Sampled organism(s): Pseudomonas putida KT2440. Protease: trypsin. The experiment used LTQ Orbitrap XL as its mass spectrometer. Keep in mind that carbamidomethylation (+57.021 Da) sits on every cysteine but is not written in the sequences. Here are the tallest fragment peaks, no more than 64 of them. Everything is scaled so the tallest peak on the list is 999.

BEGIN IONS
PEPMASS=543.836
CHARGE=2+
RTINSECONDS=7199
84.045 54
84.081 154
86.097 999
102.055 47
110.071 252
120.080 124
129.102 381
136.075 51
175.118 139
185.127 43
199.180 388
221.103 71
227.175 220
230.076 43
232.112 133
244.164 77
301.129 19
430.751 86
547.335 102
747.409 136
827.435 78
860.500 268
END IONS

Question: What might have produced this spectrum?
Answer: LILAEPFKR (high, 95%)

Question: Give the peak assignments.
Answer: E-H2O immonium = 84.045; K-NH3 immonium = 84.081; L/I immonium = 86.097; E immonium = 102.055; F immonium = 120.080; y1+ = 175.118; internal LA = 185.127; a2+ = 199.180; b2+ = 227.175; y7++ = 430.751; y4+ = 547.335; y6+ = 747.409; y7+ = 860.500